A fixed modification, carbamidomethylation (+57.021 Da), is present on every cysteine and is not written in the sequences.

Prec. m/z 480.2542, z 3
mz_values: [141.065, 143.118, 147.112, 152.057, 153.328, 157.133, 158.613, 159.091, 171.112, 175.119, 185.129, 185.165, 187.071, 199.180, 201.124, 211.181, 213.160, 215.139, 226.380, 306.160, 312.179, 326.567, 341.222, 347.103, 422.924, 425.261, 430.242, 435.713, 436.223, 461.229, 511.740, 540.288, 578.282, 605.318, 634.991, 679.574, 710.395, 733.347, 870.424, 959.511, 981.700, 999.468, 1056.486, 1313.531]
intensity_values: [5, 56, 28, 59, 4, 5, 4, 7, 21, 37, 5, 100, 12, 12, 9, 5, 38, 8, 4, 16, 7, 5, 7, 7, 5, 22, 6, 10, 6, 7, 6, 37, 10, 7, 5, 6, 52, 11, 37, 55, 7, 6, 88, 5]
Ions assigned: 185.165 -> a2, 1056.486 -> y9, 143.118 -> internal AV-CO, 710.395 -> y6, 213.160 -> b2, 870.424 -> y7, 175.119 -> y1, 540.288 -> y4, 425.261 -> y3, 171.112 -> internal AV, 187.071 -> internal GE, 578.282 -> y10²⁺, 435.713 -> y7²⁺, 312.179 -> y2, 347.103 -> internal GEC, 999.468 -> y8, 157.133 -> internal LA-CO, 185.129 -> internal LA
Best match: VLAVGECGLDLHR
Assignment confidence: 50%
Next best: VLAVGECGIDLHR - 50%
Mass alone cannot separate the I and L versions.

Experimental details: Sample from Caenorhabditis elegans. Experimental condition: material: whole worm lysate, RNA bait pulldown; time: gravid adult; medium: NGM plates with E. coli HB101. Protease: trypsin. MS instrument: Q Exactive. Where isotope peaks gave a fragment's charge, it was converted to its singly charged m/z.